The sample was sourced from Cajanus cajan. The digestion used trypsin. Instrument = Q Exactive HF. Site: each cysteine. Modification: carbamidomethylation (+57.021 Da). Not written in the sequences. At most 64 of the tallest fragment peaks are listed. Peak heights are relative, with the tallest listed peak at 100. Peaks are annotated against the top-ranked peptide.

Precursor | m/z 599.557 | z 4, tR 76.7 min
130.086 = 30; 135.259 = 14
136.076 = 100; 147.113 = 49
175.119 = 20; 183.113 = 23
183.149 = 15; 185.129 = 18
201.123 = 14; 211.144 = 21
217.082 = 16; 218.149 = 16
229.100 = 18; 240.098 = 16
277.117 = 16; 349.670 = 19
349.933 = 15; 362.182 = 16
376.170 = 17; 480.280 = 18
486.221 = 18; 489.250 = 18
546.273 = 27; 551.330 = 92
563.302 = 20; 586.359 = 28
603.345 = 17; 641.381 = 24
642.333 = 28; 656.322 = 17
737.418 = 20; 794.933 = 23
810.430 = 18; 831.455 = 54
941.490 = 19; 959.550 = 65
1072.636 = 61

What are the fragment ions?
y1 = 147.113, y5 = 603.345, y7 = 831.455, y8 = 959.550, y8 2+ = 480.280, y9 = 1072.636, y10 2+ = 586.359, y13 2+ = 737.418, y14 2+ = 794.933, b2 = 211.144, b4 = 489.250, b5 = 546.273, y1-NH3 = 130.086, y11-H2O 2+ = 641.381, a2 = 183.149, internal-TD = 217.082, internal-PM = 229.100, internal-PMF = 376.170, internal-EVQE = 486.221

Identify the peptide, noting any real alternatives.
{"LPMFGCTDSSQVLKEVQEAKK": "99%"}

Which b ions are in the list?
b2, b4 and b5.

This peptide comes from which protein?
Ribulose bisphosphate carboxylase small subunit, chloroplastic (RBCS, A0A151T097), residues 127 to 147.

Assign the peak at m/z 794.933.
That's y14 2+ at m/z 794.933, in other words the last 14 residues (DSSQVLKEVQEAKK), charge 2+.